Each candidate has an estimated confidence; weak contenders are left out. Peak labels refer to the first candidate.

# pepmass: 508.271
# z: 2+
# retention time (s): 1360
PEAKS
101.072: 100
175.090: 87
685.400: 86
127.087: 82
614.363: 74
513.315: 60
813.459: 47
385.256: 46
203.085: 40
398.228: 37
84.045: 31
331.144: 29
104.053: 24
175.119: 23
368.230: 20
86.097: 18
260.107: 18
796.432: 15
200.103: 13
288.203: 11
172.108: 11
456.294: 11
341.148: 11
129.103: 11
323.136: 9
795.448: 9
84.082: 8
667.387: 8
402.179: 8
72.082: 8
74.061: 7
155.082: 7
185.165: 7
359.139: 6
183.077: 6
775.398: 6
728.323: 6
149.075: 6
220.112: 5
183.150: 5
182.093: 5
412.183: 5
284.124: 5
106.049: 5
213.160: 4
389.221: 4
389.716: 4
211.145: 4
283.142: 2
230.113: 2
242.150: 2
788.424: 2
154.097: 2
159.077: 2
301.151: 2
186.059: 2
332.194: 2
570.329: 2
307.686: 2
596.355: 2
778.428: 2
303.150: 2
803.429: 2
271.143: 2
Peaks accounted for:
m/z 175.12: y1 +R
m/z 288.20: y2 +I
m/z 385.26: y3 +P
m/z 456.29: y4 +A
m/z 513.32: y5 +G
m/z 614.36: y6 +T
m/z 307.69: y6²⁺
m/z 685.40: y7 +A
m/z 813.46: y8 +Q
m/z 203.09: b2 +AM
m/z 331.14: b3 +Q
m/z 402.18: b4 +A
m/z 368.23: y3-NH3
m/z 596.36: y6-H2O
m/z 667.39: y7-H2O
m/z 795.45: y8-H2O
m/z 796.43: y8-NH3
m/z 398.23: y8-H2O²⁺
m/z 175.09: a2
m/z 303.15: a3
m/z 159.08: int. TG
m/z 172.11: int. QA-CO
m/z 183.15: int. PI-CO
m/z 200.10: int. QA
m/z 211.15: int. PI
m/z 230.11: int. ATG
m/z 260.11: int. MQ
m/z 283.14: int. QAT-H2O
m/z 301.15: int. QAT
m/z 74.06: imm. T
m/z 84.05: imm. Q-NH3
m/z 86.10: imm. L/I
m/z 101.07: imm. Q
m/z 104.05: imm. M
Call: AMQATGAPIR
Match probability: 99%
Also possible: none found
PTMs: none; Chemical formula: C42H74N14O13S; Theoretical neutral mass: 1014.5280 Da; Intensity explained: 79%; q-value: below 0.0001; Source protein: Phenylalanine--tRNA ligase alpha subunit (pheS, A1B4B8); Observed mass: 1014.527 Da; Order not shown by the fragments: A1-M2

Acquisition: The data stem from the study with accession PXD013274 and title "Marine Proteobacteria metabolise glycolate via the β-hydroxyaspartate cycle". In terms of species, the sample is from Paracoccus denitrificans PD1222. Mid-exponential cells in minimal medium with succinate or glycolate; SDS lysis with heat and sonication, TCEP reduction, iodoacetamide alkylation, SP3 cleanup, trypsin digestion, C18 desalting; LC-MS/MS on Q Exactive. The digestion used trypsin. MS/MS acquired on Q Exactive.